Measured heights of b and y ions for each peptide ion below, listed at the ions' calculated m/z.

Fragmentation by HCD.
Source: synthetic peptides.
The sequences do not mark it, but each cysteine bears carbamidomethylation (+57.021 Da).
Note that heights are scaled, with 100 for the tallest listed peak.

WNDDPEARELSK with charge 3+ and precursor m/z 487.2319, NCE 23
147.113=2% [y1],
234.145=2% [y2],
301.130=6% [b2],
347.229=1% [y3],
352.208=12% [y6^2],
465.256=100% [y8^2],
522.770=18% [y9^2],
531.183=7% [b4],
580.283=50% [y10^2],
637.305=69% [y11^2],
657.291=11% [b11^2],
757.279=1% [b6],
929.505=2% [y8]

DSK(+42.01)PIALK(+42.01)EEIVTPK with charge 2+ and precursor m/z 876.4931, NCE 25
147.113=1% [y1],
244.166=15% [y2],
345.213=20% [y3],
373.172=50% [b3],
444.282=4% [y4],
470.225=3% [b4],
557.366=2% [y5],
583.309=6% [b5],
654.346=6% [b6],
686.408=3% [y6],
690.411=77% [y12^2],
767.430=6% [b7],
775.464=30% [y13^2],
815.451=11% [y7],
818.980=1% [y14^2],
937.535=4% [b8],
985.556=18% [y8],
1066.578=1% [b9],
1098.641=20% [y9],
1169.678=30% [y10],
1195.620=2% [b10],
1282.762=5% [y11],
1308.705=3% [b11],
1379.814=100% [y12],
1407.773=4% [b12],
1508.821=2% [b13]

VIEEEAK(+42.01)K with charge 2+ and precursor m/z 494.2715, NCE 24
147.113=3% [y1],
213.160=37% [b2],
317.218=3% [y2],
342.202=4% [b3],
388.195=2% [y6^2],
388.255=5% [y3],
444.737=8% [y7^2],
471.245=1% [b4],
517.298=6% [y4],
646.341=16% [y5],
775.383=100% [y6],
888.467=10% [y7]

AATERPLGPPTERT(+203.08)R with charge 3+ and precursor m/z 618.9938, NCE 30
143.081=15% [b2],
175.119=14% [y1],
244.129=3% [b3],
318.177=32% [y3^2],
529.273=25% [b5],
530.275=22% [y7^2],
558.786=10% [y8^2],
610.817=3% [b12^2],
663.854=100% [y10^2],
796.431=50% [b8],
806.426=9% [y12^2],
840.931=13% [b14^2],
856.950=10% [y13^2],
962.490=5% [y6],
1220.627=14% [b12]

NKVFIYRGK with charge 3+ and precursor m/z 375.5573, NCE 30
147.113=12% [y1],
204.134=4% [y2],
262.153=7% [y4^2],
318.695=10% [y5^2],
342.214=6% [b3],
360.235=8% [y3],
392.229=35% [y6^2],
441.763=11% [y7^2],
489.282=10% [b4],
505.811=13% [y8^2],
523.299=100% [y4],
636.383=69% [y5],
765.429=2% [b6],
783.451=71% [y6],
882.520=15% [y7]